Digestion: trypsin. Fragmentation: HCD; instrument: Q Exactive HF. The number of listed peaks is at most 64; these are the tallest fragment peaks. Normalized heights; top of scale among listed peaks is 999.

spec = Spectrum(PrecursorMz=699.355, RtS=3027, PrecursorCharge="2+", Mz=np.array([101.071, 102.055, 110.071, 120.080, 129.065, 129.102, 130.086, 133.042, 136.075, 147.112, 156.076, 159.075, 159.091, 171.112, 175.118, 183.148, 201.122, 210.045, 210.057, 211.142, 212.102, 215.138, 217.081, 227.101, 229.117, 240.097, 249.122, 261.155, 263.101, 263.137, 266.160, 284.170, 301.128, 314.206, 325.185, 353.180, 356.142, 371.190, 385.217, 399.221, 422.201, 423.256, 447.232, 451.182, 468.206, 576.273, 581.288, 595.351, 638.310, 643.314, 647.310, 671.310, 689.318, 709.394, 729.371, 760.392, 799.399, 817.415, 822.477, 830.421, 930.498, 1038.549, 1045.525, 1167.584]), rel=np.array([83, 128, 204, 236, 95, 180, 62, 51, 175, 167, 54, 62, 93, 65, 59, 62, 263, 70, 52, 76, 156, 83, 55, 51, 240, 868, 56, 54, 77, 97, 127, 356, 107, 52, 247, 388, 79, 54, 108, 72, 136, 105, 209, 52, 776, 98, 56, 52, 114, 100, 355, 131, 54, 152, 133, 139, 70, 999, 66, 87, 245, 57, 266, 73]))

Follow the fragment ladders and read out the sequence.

The precursor, m/z 699.355 with charge state 2+, has neutral mass 1396.695 Da.

y series, read from the C-terminus, beginning at water plus a proton (19.018):
y1 147.112: +128.094 = K
y2 284.170: +137.058 = H
y3 447.232: +163.062 = Y
y4 576.273: +129.041 = E
y5 647.310: +71.037 = A
y6 760.392: +113.082 = L/I
y7 817.415: +57.023 = G
y8 930.498: +113.083 = L/I
y9 1045.525: +115.027 = D
Delta (MH+ - last y): 352.18 = unidentified residues

Start at 1.007 (a proton) and follow the b series from the N-terminus:
b? 240.097: +239.090 = unidentified residues
b? 353.180: +113.083 = L/I
b? 468.206: +115.026 = D
b? 581.288: +113.082 = L/I
b? 638.310: +57.022 = G

Sequence with mass gaps: <239.090>LDLGLAEYHK. Any L could be I.

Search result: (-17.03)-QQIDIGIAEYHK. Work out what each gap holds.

- (-17.03)-QQ: calculated 239.091, observed 239.090
Whole peptide: calculated 1396.699 Da, measured 1396.695.

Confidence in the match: near certain
Labelled peaks:
imm. Q	101.071
imm. E	102.055
imm. H	110.071
y1-H2O	129.102
y1-NH3	130.086
imm. Y	136.075
y1	147.112
IG internal	171.112
ID-CO internal	201.122
a2	212.102
ID internal	229.117
b2	240.097
y2-H2O	266.160
y2	284.170
YH internal	301.128
a3	325.185
b3	353.180
GIAE internal	371.190
IDIG internal	399.221
y3	447.232
b4-NH3	451.182
b4	468.206
y4	576.273
b5	581.288
b6	638.310
y5	647.310
y6	760.392
y7-H2O	799.399
y7	817.415
y8	930.498
y9	1045.525